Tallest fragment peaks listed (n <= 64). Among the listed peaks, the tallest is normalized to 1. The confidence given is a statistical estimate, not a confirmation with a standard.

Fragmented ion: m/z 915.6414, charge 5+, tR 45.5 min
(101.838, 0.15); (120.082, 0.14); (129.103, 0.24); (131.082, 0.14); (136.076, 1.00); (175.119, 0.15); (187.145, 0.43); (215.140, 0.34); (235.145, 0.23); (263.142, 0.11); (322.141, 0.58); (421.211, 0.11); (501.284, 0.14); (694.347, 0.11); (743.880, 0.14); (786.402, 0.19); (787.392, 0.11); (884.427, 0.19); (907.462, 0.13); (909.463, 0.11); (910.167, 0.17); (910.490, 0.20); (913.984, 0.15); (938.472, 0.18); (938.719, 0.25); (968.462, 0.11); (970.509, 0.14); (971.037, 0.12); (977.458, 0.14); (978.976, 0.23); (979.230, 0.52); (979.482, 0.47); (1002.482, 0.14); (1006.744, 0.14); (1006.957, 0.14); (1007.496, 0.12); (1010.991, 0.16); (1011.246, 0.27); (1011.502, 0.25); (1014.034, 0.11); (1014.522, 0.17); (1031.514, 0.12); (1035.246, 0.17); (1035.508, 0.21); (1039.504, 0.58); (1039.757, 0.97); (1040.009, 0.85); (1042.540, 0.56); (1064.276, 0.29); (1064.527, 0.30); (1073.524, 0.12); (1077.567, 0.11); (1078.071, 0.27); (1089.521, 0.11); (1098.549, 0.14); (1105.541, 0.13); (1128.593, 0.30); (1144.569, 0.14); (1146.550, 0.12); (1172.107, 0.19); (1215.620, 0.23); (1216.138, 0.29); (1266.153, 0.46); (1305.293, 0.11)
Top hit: SAYVNQYDVLEGIKEGGTFVLNSHWTSVEDM(ox)ERELPASMR (0.35); SAYVNQYDVLEGIKEGGTFVLNSHWTSVEDMERELPASM(ox)R (0.25)
Observed mass: 4573.171 Da
Fragment matches for the first candidate:
(101.838, 0.15) [none]; (120.082, 0.14) [immonium F]; (129.103, 0.24) [none]; (131.082, 0.14) [a2]; (136.076, 1.00) [immonium Y]; (175.119, 0.15) [y1]; (187.145, 0.43) [none]; (215.140, 0.34) [none]; (235.145, 0.23) [none]; (263.142, 0.11) [none]; (322.141, 0.58) [b3]; (421.211, 0.11) [b4]; (501.284, 0.14) [none]; (694.347, 0.11) [none]; (743.880, 0.14) [none]; (786.402, 0.19) [none]; (787.392, 0.11) [none]; (884.427, 0.19) [none]; (907.462, 0.13) [none]; (909.463, 0.11) [none]; (910.167, 0.17) [none]; (910.490, 0.20) [none]; (913.984, 0.15) [none]; (938.472, 0.18) [none]; (938.719, 0.25) [none]; (968.462, 0.11) [none]; (970.509, 0.14) [none]; (971.037, 0.12) [none]; (977.458, 0.14) [none]; (978.976, 0.23) [none]; (979.230, 0.52) [none]; (979.482, 0.47) [none]; (1002.482, 0.14) [none]; (1006.744, 0.14) [none]; (1006.957, 0.14) [none]; (1007.496, 0.12) [none]; (1010.991, 0.16) [none]; (1011.246, 0.27) [none]; (1011.502, 0.25) [none]; (1014.034, 0.11) [none]; (1014.522, 0.17) [none]; (1031.514, 0.12) [none]; (1035.246, 0.17) [none]; (1035.508, 0.21) [none]; (1039.504, 0.58) [none]; (1039.757, 0.97) [none]; (1040.009, 0.85) [none]; (1042.540, 0.56) [none]; (1064.276, 0.29) [none]; (1064.527, 0.30) [none]; (1073.524, 0.12) [none]; (1077.567, 0.11) [none]; (1078.071, 0.27) [none]; (1089.521, 0.11) [none]; (1098.549, 0.14) [none]; (1105.541, 0.13) [none]; (1128.593, 0.30) [none]; (1144.569, 0.14) [none]; (1146.550, 0.12) [none]; (1172.107, 0.19) [none]; (1215.620, 0.23) [none]; (1216.138, 0.29) [none]; (1266.153, 0.46) [none]; (1305.293, 0.11) [none]

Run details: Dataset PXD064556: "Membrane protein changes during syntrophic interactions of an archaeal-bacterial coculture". Organisms in this study: Nitratidesulfovibrio vulgaris str. Hildenborough and Methanococcus maripaludis S2. Cleavage enzyme: trypsin. These are HCD spectra acquired on Orbitrap Exploris 480.